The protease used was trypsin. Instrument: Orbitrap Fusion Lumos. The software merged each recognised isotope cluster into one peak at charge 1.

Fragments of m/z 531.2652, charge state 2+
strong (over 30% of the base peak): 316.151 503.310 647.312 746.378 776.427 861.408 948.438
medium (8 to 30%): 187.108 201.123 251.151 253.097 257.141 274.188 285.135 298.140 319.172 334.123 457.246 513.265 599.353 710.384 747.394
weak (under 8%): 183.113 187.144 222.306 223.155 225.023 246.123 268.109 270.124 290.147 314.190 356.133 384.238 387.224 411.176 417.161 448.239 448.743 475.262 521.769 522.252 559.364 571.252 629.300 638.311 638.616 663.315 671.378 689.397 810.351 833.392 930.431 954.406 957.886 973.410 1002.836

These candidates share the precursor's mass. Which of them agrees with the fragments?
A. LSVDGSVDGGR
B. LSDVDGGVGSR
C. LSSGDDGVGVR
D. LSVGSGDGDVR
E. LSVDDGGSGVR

LSDVDGGVGSR, candidate B.

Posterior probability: 0.99
Peak annotations: y7 at 647.312; y10 at 948.438; y9 at 861.408; b3 at 316.151; y8 at 746.378; b2 at 201.123; b3-H2O at 298.140; y3 at 319.172; y5 at 475.262; y10-H2O at 930.431; b2-H2O at 183.113; internal SDVD at 417.161; y7-H2O at 629.300